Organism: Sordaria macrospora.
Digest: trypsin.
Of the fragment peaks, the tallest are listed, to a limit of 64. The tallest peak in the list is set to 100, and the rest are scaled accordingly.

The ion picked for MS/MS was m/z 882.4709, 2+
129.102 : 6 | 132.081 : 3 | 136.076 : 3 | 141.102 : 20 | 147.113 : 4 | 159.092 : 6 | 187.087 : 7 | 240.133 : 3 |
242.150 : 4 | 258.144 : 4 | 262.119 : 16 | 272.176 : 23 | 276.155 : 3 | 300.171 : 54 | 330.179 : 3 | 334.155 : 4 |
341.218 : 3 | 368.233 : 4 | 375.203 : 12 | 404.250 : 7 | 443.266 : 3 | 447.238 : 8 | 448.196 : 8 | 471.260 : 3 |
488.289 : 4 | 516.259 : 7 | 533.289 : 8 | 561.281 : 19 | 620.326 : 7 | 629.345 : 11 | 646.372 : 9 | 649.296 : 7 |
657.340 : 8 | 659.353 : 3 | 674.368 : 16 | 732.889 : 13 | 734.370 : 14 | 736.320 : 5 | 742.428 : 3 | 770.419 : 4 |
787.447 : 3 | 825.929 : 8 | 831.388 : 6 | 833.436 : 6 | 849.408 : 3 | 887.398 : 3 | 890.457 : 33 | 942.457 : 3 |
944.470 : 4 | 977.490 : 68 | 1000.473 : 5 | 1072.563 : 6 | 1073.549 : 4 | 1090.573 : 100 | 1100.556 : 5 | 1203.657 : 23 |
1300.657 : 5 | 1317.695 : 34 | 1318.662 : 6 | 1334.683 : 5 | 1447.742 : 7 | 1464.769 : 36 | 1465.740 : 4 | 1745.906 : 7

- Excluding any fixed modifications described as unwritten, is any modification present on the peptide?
  No.

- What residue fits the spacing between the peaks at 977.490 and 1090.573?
  Gap: 113.083 | Match: leucine or isoleucine (L/I) | Residue mass: 113.084

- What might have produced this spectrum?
  LWFNILSGVNSEKEK
Estimated confidence: firm, 99%
Close rivals: nothing close

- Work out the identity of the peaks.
  * 129.10 = y1-H2O
* 147.11 = y1
* 159.09 = imm(W)
* 258.14 = y2-H2O
* 262.12 = int FN
* 272.18 = a2
* 276.16 = y2
* 300.17 = b2
* 334.16 = int WF
* 341.22 = int NIL
* 375.20 = int FNI
* 404.25 = y3
* 447.24 = b3
* 448.20 = int WFN
* 488.29 = int FNIL
* 533.29 = y4
* 561.28 = b4
* 620.33 = y5
* 646.37 = a5
* 657.34 = b5-NH3
* 659.35 = y12 2+
* 674.37 = b5
* 732.89 = y13 2+
* 734.37 = y6
* 770.42 = b6-NH3
* 787.45 = b6
* 825.93 = y14 2+
* 833.44 = y7
* 890.46 = y8
* 977.49 = y9
* 1072.56 = y10-H2O
* 1073.55 = y10-NH3
* 1090.57 = y10
* 1203.66 = y11
* 1317.70 = y12
* 1447.74 = y13-NH3
* 1464.77 = y13

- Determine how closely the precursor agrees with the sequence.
  The theoretical value, m/z 882.4700, yields a relative error of +1.1 ppm.

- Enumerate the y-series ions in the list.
  y1, y2, y3, y4, y5, y6, y7, y8, y9, y10, y11, y12, y13 and y14.